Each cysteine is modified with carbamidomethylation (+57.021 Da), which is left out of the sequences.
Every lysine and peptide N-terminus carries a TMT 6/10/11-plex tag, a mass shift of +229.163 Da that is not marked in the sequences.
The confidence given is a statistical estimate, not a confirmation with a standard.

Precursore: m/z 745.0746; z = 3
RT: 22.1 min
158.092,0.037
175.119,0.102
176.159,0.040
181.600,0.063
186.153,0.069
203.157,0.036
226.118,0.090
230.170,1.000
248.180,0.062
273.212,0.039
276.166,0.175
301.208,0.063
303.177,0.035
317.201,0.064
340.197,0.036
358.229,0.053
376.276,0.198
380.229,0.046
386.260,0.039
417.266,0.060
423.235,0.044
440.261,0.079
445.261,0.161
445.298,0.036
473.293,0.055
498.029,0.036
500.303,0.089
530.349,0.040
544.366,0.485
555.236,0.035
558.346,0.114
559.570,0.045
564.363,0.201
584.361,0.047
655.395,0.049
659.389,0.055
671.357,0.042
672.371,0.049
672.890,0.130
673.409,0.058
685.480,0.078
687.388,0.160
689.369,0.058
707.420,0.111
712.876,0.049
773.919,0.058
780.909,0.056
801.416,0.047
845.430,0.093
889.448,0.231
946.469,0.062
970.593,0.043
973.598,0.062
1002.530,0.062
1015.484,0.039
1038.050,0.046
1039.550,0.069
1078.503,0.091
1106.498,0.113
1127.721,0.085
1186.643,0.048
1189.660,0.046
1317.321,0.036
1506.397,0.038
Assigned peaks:
- y1, 376.276
- y3, 544.366
- y4, 673.409
- y6, 1127.721
- y6^2+, 564.363
- y8^2+, 672.890
- y10^2+, 773.919
- b1, 301.208
- b2, 358.229
- b3, 445.261
- b4, 558.346
- b5, 687.388
- b7, 889.448
- b8, 946.469
- b9, 1106.498
- b11^2+, 780.909
- b12^2+, 845.430
- y4-18, 655.395
- a1, 273.212
- a3, 417.266
- a4, 530.349
- a5, 659.389
- a9, 1078.503
- internal-PKE, 584.361
- internal-GCPK, 672.371
- cleaved tag, 230.170
Best hit: AGSLESDGCPKEPAK
Conf.: very high
Molecular formula: C87[13C]12H164N21[15N]3O31S; Error: -0.4 ppm; Explained intensity: 63%; Bond coverage: 11 of 14; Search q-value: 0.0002; Protein: Methyl-CpG-binding protein 2 (Mecp2, Q00566); Protein's organism: Rattus norvegicus

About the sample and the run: The sample material stems from Rattus norvegicus. Sample conditions: material: whole brain. The peptides result from digestion with trypsin. Instrument used: Orbitrap Fusion. Fragmentation used: HCD.